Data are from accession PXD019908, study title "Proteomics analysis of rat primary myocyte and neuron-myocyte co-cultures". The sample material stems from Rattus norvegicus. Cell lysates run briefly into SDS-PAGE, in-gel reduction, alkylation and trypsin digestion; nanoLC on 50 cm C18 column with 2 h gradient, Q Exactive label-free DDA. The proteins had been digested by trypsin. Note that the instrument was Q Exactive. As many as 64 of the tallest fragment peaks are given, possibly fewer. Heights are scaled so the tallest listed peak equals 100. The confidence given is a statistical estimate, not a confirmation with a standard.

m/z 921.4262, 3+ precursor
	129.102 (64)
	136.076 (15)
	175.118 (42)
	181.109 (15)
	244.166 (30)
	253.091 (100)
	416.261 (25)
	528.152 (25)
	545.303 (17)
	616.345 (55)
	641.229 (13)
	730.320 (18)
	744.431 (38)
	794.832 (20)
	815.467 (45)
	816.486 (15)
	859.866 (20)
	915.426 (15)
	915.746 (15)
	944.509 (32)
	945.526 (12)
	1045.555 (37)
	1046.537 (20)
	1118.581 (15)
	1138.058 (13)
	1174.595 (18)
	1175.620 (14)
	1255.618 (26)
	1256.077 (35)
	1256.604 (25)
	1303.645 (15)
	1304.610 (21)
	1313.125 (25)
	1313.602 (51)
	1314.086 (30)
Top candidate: HDC[Carbamidomethyl]DLLREQYEEETEAKAELQR
Match probability: 99%
Next best: none found
Chemical formula: C114H180N34O44S | Share of listed intensity explained: 60% | Bond coverage: 14 of 21 | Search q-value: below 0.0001 | Observed mass: 2761.257 Da | Residues the ladder does not order: C3-D4, L6-E11, L20-Q21
Peak identities: y1 175.118, y3 416.261, y4 545.303, y5 616.345, y6 744.431, y7 815.467, y8 944.509, y9 1045.555, y10 1174.595, y11 1303.645, y21 2+ 1313.125, b2 253.091, b4 528.152, b5 641.229, b11 2+ 730.320, b12 2+ 794.832, y21-NH3 2+ 1304.610, prec-H2O 3+ 915.426, prec-NH3 3+ 915.746, Y immonium 136.076